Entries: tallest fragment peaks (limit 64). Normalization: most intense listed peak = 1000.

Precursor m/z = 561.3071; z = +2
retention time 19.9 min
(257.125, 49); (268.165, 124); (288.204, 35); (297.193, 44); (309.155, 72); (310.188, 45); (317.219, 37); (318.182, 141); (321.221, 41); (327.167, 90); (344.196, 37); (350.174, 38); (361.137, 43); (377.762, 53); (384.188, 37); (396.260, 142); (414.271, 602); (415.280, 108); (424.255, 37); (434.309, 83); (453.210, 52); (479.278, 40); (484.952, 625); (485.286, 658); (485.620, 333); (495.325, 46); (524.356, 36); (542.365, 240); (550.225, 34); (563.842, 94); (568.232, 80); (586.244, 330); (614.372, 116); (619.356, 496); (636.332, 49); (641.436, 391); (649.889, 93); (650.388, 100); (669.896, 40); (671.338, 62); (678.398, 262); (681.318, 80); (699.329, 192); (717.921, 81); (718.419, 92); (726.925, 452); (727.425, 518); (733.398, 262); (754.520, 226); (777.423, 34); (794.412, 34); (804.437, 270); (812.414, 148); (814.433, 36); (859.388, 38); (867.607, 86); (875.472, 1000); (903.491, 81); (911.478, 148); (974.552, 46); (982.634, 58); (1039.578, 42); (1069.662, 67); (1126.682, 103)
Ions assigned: 288.20 y_2 | 619.36 y_5 | 733.40 y_6 | 804.44 y_7 | 875.47 y_8 | 974.55 y_9 | 318.18 b_3 | 257.13 internal AAN
Rank 1: FVAANPAYLR
Assignment confidence: 99%
Theoretical neutral mass: 1120.6029 Da; Error: -2.9 ppm; Explained intensity: 23%; Backbone bonds with an ion: 6 of 9; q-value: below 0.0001; Protein: histidine kinase (HNV28_32435, A0A7Y4IPI3); Residues: 27-36; Taxon: Myxococcus xanthus; Measured neutral mass: 1120.600 Da; Order not fixed by the main ion series: P6-Y8, L9-R10

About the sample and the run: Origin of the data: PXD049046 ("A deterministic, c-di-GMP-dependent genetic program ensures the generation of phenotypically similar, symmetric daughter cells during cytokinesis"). Taxon: Myxococcus xanthus. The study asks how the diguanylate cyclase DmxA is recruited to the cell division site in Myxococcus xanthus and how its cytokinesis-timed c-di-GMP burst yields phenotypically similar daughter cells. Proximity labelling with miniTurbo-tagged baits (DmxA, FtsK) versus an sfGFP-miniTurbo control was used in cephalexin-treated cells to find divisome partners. Experimental condition: material: cells; treatment: biotin 100 µM and cephalexin 35 µg/ml; time: 4 h; medium: 1% CTT liquid medium; extract: streptavidin enrichment of biotinylated proteins, on-bead tryptic digest. The digestion used trypsin. The mass spectrometer used was Orbitrap Exploris 480, with HCD as the fragmentation method.